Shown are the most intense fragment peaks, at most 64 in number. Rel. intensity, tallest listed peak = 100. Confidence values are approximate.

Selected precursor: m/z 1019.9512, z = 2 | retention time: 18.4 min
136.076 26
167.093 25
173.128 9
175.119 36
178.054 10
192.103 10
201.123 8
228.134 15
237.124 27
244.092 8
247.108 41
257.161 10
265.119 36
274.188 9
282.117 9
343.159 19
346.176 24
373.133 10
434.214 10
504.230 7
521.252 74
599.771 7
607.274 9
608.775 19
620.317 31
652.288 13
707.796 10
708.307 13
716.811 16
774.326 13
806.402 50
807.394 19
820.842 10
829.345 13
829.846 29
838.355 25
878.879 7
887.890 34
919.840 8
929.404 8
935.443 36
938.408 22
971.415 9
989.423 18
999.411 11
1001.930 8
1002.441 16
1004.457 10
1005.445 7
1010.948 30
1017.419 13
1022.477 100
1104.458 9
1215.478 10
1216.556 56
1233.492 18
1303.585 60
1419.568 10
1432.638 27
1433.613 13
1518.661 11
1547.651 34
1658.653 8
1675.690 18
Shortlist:
#1 YTVQDESH(cam)SEWVSC(cam)VR (0.90)
Monoisotopic mass: 2037.8851 Da
Intensity explained: 88%
Protein match: Small ribosomal subunit protein RACK1 (RACK1, P63244)
Organism: Homo sapiens
Stretches of unproven order: none
What each peak is: 136.076 (immonium Y), 173.128 (internal TV-CO), 175.119 (y1), 201.123 (internal TV), 228.134 (internal VQ), 237.124 (a2), 244.092 (internal QD), 247.108 (b2-H2O), 257.161 (y2-NH3), 265.119 (b2), 274.188 (y2), 282.117 (internal SH(cam)), 343.159 (internal VQD), 346.176 (b3-H2O), 373.133 (internal QDE), 434.214 (y3), 504.230 (y4-NH3), 521.252 (y4), 599.771 (y9-H2O 2+), 607.274 (b5), 608.775 (y9 2+), 620.317 (y5), 652.288 (y10 2+), 708.307 (y11-NH3 2+), 716.811 (y11 2+), 774.326 (y12 2+), 806.402 (y6), 829.345 (y13-H2O 2+), 829.846 (y13-NH3 2+), 838.355 (y13 2+), 878.879 (y14-H2O 2+), 887.890 (y14 2+), 929.404 (y15-H2O 2+), 935.443 (y7), 938.408 (y15 2+), 999.411 (b8-H2O), 1004.457 (y8-H2O), 1005.445 (y8-NH3), 1010.948 (p-H2O 2+), 1017.419 (b8), 1022.477 (y8), 1104.458 (b9), 1215.478 (b10-H2O), 1216.556 (y9), 1233.492 (b10), 1303.585 (y10), 1419.568 (b11), 1432.638 (y11), 1518.661 (b12), 1547.651 (y12), 1658.653 (y13-NH3), 1675.690 (y13)

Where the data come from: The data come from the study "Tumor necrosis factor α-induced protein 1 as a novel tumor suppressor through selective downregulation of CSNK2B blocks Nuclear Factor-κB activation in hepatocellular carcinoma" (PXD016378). The sample is from Homo sapiens. Conditions of this sample: strain: MHCC97H; material: cells; genotype: overexpression of Myc-tagged TNFAIP1; treatment: anti-Myc co-immunoprecipitation; extract: anti-Myc pull-down, in-gel tryptic digest. Digestion: trypsin. Acquisition details: instrument Q Exactive HF-X, fragmentation HCD.